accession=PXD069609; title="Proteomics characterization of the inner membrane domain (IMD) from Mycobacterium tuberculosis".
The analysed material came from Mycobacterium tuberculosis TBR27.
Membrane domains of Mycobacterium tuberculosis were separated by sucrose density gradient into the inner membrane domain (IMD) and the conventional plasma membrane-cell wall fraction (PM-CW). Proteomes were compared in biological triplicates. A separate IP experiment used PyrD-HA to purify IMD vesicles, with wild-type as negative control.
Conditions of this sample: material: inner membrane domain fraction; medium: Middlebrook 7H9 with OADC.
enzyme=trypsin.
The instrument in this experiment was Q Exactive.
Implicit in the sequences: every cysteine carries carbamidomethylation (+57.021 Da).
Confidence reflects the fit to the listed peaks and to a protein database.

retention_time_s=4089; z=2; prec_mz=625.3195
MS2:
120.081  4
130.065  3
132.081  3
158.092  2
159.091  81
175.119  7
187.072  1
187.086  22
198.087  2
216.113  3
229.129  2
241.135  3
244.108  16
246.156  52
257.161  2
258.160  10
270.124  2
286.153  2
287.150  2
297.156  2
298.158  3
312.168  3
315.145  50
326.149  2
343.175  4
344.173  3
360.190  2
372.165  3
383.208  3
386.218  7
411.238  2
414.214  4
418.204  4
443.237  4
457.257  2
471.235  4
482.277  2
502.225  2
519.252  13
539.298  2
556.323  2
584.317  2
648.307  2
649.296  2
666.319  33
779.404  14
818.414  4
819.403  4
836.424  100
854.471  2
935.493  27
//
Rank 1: AGWVGLFTGDAR
Probability: 0.99
Runners-up: nothing close
Mods: none
Elemental formula: C57H84N16O16
Calculated monoisotopic mass: 1248.6251 Da
Precursor mass error: -0.5 ppm
Matched intensity: 87%
Organism: Mycobacterium tuberculosis
Observed mass: 1248.624 Da
Peak annotations: 836.424 y8; 159.091 Imm-W; 246.156 y2; 315.145 b3; 666.319 y6; 935.493 y9; 244.108 internal GW; 779.404 y7; 519.252 y5; 258.160 internal WV-CO; 175.119 y1; 386.218 a4; 414.214 b4; 418.204 y4; 120.081 Imm-F; 471.235 b5; 818.414 y8-H2O; 819.403 y8-NH3; 343.175 y3-H2O; 443.237 a5; 216.113 internal GW-CO; 229.129 y2-NH3; 286.153 internal WV; 502.225 y5-NH3; 584.317 b6; 287.150 a3; 556.323 a6; 158.092 y1-NH3; 649.296 y6-NH3; 648.307 y6-H2O; 187.072 internal DA